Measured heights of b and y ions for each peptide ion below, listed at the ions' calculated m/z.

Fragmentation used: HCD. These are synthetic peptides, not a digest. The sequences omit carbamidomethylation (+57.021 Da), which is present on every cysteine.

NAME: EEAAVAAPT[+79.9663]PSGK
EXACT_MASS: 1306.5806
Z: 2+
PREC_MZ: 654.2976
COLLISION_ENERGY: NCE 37
m/z  intensité  attribution
147.113  41.0  y1+
259.092  48.0  b2+
330.130  27.0  b3+
388.219  100.0  y4+
401.167  26.0  b4+
666.286  23.0  y6+
737.323  23.0  y7+
808.360  37.0  y8+
907.428  16.0  y9+
$$$$

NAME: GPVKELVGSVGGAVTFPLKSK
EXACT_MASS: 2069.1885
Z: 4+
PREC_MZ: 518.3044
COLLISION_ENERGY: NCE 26
m/z  intensité  attribution
147.113  2.0  y1+
155.081  4.0  b2+
159.113  5.0  y4+++
234.145  4.0  y2+
254.150  3.0  b3+
286.692  8.0  y5++
312.689  3.0  b6++
360.226  2.0  y6++
362.224  6.0  b7++
368.885  1.0  y11+++
382.245  2.0  b4+
390.734  2.0  b8++
401.908  7.0  y12+++
410.750  3.0  y7++
430.919  2.0  y13+++
434.250  5.0  b9++
449.926  1.0  y14+++
460.284  7.0  y8++
482.949  2.0  y15+++
495.803  4.0  y9++
511.287  3.0  b5+
512.295  3.0  b11++
524.313  15.0  y10++
552.824  100.0  y11++
572.377  22.0  y5+
576.325  1.0  b13++
602.358  20.0  y12++
606.356  3.0  y18+++
624.372  27.0  b6+
639.379  3.0  y19+++
645.874  9.0  y13++
674.385  45.0  y14++
676.383  1.0  b15++
719.445  7.0  y6+
723.440  12.0  b7+
723.919  2.0  y15++
780.461  5.0  b8+
820.493  12.0  y7+
867.493  10.0  b9+
919.561  3.0  y8+
1104.641  2.0  y11+
$$$$

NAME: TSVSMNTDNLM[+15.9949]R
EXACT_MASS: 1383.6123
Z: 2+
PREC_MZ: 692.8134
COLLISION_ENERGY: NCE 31
m/z  intensité  attribution
175.119  27.2  y1+
189.087  52.2  b2+
288.155  9.8  b3+
322.154  10.9  y2+
375.187  17.4  b4+
435.238  4.3  y3+
440.203  4.3  y7++
505.723  6.5  y8++
506.228  8.7  b5+
549.281  17.4  y4+
598.774  4.3  y10++
664.308  23.9  y5+
765.356  30.4  y6+
879.399  58.7  y7+
1010.439  50.0  y8+
1097.471  100.0  y9+
1196.540  12.0  y10+
$$$$

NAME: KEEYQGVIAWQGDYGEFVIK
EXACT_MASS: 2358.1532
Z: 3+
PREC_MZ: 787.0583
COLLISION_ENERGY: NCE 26
m/z  intensité  attribution
147.113  11.0  y1+
260.197  9.0  y2+
359.265  6.0  y3+
368.169  3.0  b6++
387.187  4.0  b3+
417.703  8.0  b7++
428.234  1.0  y7++
474.245  10.0  b8++
506.334  7.0  y4+
509.764  11.0  b9++
550.251  3.0  b4+
578.288  8.0  y10++
602.803  10.0  b10++
635.376  1.0  y5+
666.833  5.0  b11++
671.327  16.0  y11++
678.309  7.0  b5+
692.398  19.0  y6+
695.344  6.0  b12++
706.846  1.0  y12++
735.331  9.0  b6+
763.388  4.0  y13++
834.399  40.0  b7+
855.461  19.0  y7+
947.483  41.0  b8+
970.488  12.0  y8+
1018.520  75.0  b9+
1027.510  100.0  y9+
1050.489  2.0  b18++
1155.568  27.0  y10+
1204.600  17.0  b10+
1341.647  11.0  y11+
1412.684  5.0  y12+
$$$$

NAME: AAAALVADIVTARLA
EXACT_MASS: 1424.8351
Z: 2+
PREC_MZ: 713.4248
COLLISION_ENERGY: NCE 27
m/z  intensité  attribution
143.081  7.0  b2+
203.139  6.0  y2+
214.119  25.0  b3+
285.156  45.0  b4+
359.240  11.0  y3+
398.240  56.0  b5+
430.277  10.0  y4+
497.308  36.0  b6+
531.325  30.0  y5+
568.345  12.0  b7+
612.359  7.0  b13++
630.393  35.0  y6+
668.901  1.0  b14++
683.372  12.0  b8+
743.477  17.0  y7+
796.456  9.0  b9+
858.504  41.0  y8+
895.525  4.0  b10+
929.541  100.0  y9+
1028.610  70.0  y10+
1141.694  22.0  y11+
1212.731  6.0  y12+
1223.711  6.0  b13+
1283.768  2.0  y13+
$$$$

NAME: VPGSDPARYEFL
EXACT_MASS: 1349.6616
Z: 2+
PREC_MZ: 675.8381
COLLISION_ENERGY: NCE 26
m/z  intensité  attribution
132.102  2.0  y1+
197.128  5.0  b2+
254.150  1.0  b3+
279.170  7.0  y2+
341.182  2.0  b4+
456.209  13.0  b5+
536.757  7.0  b10++
610.291  10.0  b11++
626.304  100.0  y11++
895.467  29.0  y7+
1010.494  4.0  y8+
1072.506  4.0  b10+
1097.526  3.0  y9+
1154.548  14.0  y10+
1251.600  4.0  y11+
$$$$

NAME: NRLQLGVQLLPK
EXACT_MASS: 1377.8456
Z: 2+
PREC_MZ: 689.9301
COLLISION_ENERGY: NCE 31
m/z  intensité  attribution
147.113  9.0  y1+
244.166  100.0  y2+
271.151  2.0  b2+
341.703  3.0  b6++
357.250  8.0  y3+
384.235  2.0  b3+
391.238  14.0  b7++
455.267  17.0  b8++
470.334  1.0  y4+
511.809  15.0  b9++
568.351  2.0  b10++
598.392  1.0  y5+
625.378  4.0  b5+
682.399  8.0  b6+
754.482  2.0  y7+
781.468  11.0  b7+
909.526  25.0  b8+
995.625  4.0  y9+
1022.611  36.0  b9+
1108.709  15.0  y10+
1135.695  80.0  b10+
$$$$

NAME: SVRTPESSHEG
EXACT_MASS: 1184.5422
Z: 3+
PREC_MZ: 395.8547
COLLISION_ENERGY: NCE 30
m/z  intensité  attribution
172.108  8.0  b3++
187.108  25.0  b2+
205.082  5.0  y2+
222.632  17.0  b4++
258.606  7.0  y5++
271.158  37.0  b5++
335.680  6.0  b6++
342.141  62.0  y3+
343.209  38.0  b3+
371.654  14.0  y7++
429.173  21.0  y4+
444.257  100.0  b4+
500.228  95.0  y9++
516.205  89.0  y5+
549.762  25.0  y10++
645.247  20.0  y6+
670.352  12.0  b6+
742.300  9.0  y7+
757.384  7.0  b7+
844.416  4.0  b8+
$$$$

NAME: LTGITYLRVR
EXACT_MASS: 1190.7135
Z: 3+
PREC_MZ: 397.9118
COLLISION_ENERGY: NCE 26
m/z  intensité  attribution
175.119  6.0  y1+
215.139  7.0  b2+
272.160  1.0  b3+
353.722  1.0  y5++
404.245  9.0  y6++
460.787  4.0  y7++
489.298  100.0  y8++
539.822  90.0  y9++
706.436  1.0  y5+
807.484  2.0  y6+
$$$$

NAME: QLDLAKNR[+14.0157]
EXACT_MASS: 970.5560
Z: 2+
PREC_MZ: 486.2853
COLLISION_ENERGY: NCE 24
m/z  intensité  attribution
189.135  9.0  y1+
242.150  25.0  b2+
303.178  17.0  y2+
308.200  21.0  y5++
357.177  17.0  b3+
365.714  29.0  y6++
422.256  22.0  y7++
431.272  36.0  y3+
470.261  7.0  b4+
502.310  52.0  y4+
541.298  2.0  b5+
615.394  29.0  y5+
730.421  100.0  y6+
843.505  6.0  y7+
$$$$

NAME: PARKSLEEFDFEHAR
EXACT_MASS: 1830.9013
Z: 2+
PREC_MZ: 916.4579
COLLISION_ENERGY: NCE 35
m/z  intensité  attribution
169.097  8.0  b2+
175.119  48.0  y1+
246.156  11.0  y2+
325.198  22.0  b3+
383.215  42.0  y3+
453.293  5.0  b4+
512.258  5.0  y4+
587.299  7.0  b10++
659.326  100.0  y5+
725.354  6.0  b12++
774.353  7.0  y6+
782.452  14.0  b7+
793.884  24.0  b13++
829.402  19.0  b14++
832.413  12.0  y13++
911.495  13.0  b8+
921.421  16.0  y7+
1050.464  23.0  y8+
1173.590  74.0  b10+
1179.506  15.0  y9+
1292.591  12.0  y10+
1379.623  28.0  y11+
1449.701  28.0  b12+
1507.718  27.0  y12+
1657.797  5.0  b14+
$$$$

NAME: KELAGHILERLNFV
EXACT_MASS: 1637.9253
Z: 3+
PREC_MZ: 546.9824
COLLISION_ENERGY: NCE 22
m/z  intensité  attribution
318.677  66.7  b6++
375.219  100.0  b7++
636.346  33.3  b6+
687.896  33.3  b12++
755.922  100.0  y13++
761.430  33.3  b13++
890.509  66.7  y7+
$$$$

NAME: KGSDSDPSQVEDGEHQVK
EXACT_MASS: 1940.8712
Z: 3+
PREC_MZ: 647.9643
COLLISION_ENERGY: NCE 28
m/z  intensité  attribution
147.113  22.0  y1+
186.124  2.0  b2+
246.181  14.0  y2+
256.153  3.0  y4++
344.151  18.0  b7++
349.185  25.0  y6++
374.240  10.0  y3+
387.667  17.0  b8++
388.183  9.0  b4+
406.698  12.0  y7++
451.696  21.0  b9++
471.220  20.0  y8++
475.215  3.0  b5+
501.230  20.0  b10++
511.299  15.0  y4+
520.754  24.0  y9++
565.752  3.0  b11++
584.783  10.0  y10++
590.242  100.0  b6+
628.299  2.0  y11++
640.341  3.0  y5+
676.826  56.0  y12++
687.294  4.0  b7+
697.363  25.0  y6+
774.326  35.0  b8+
777.855  10.0  y14++
784.827  16.0  b15++
812.390  58.0  y7+
835.369  4.0  y15++
848.856  28.0  b16++
878.885  7.0  y16++
898.390  40.0  b17++
902.385  93.0  b9+
907.395  28.0  y17++
941.432  88.0  y8+
1001.453  22.0  b10+
1040.501  46.0  y9+
1130.496  3.0  b11+
1168.559  4.0  y10+
1245.523  3.0  b12+
1431.587  3.0  b14+
$$$$